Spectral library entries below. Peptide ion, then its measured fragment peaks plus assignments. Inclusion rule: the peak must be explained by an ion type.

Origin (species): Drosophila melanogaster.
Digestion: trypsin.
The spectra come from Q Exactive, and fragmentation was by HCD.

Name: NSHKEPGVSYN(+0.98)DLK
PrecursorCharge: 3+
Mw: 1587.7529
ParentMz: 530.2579
# Ion m/z	Int.	annotation
102.055	115	E immonium
110.072	406	H immonium
129.102	1000	y1-H2O
130.087	540	y1-NH3
136.076	373	Y immonium
147.113	787	y1
155.081	170	int PG
174.087	101	a2
185.056	92	b2-NH3
223.108	306	int SY-CO
242.186	92	y2-H2O
251.101	115	int SY
258.145	90	int KE
260.197	748	y2
266.161	120	int HK
375.225	227	y3
394.124	99	int YN(+0.98)D
490.251	422	y4
596.280	170	b5
653.316	195	y5
740.346	418	y6
How sure: 99%